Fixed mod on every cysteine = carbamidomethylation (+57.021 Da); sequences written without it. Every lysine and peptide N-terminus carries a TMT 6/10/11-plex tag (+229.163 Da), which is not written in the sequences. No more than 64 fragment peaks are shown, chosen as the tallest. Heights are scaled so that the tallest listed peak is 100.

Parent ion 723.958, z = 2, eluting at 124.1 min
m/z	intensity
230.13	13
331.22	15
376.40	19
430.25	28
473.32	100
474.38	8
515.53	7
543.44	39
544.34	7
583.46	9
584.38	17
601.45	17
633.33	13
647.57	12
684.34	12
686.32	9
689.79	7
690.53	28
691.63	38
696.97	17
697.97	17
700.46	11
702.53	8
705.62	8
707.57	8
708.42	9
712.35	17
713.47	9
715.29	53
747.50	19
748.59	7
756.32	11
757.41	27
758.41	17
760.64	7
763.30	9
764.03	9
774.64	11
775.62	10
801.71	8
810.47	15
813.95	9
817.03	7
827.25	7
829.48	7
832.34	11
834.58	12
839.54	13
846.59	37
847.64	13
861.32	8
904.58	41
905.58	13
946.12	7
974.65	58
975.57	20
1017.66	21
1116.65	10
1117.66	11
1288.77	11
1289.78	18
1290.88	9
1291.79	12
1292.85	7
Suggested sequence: TVLFGVQPK (99%)
PTMs: only the fixed ones | Formula: C63[13C]8H117N13[15N]2O16 | Calculated monoisotopic mass: 1445.9012 Da | Protein's organism: Homo sapiens | Precursor neutral mass: 1445.901 Da | Stretches of unproven order: none
Peaks accounted for:
| m/z | ion |
|---|---|
| 331.22 | b1 |
| 376.40 | y1 |
| 430.25 | b2 |
| 473.32 | y2 |
| 474.38 | y2 isotope |
| 515.53 | a3 |
| 543.44 | b3 |
| 544.34 | b3 isotope |
| 583.46 | y3-H2O |
| 584.38 | y3-NH3 |
| 601.45 | y3 |
| 690.53 | b4 |
| 700.46 | y4 |
| 715.29 | parent-H2O++ |
| 747.50 | b5 |
| 748.59 | b5 isotope |
| 757.41 | y5 |
| 758.41 | y5 isotope |
| 829.48 | b6-NH3 |
| 846.59 | b6 |
| 847.64 | b6 isotope |
| 904.58 | y6 |
| 905.58 | y6 isotope |
| 974.65 | b7 |
| 975.57 | b7 isotope |
| 1017.66 | y7 |
| 1116.65 | y8 |

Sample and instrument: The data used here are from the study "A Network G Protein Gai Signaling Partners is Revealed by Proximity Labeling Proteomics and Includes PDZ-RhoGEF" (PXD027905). Origin (species): Homo sapiens. Protease for the digest: trypsin. Acquisition details: instrument Orbitrap Fusion, fragmentation CID. Fragment m/z values are accurate only to about 0.5.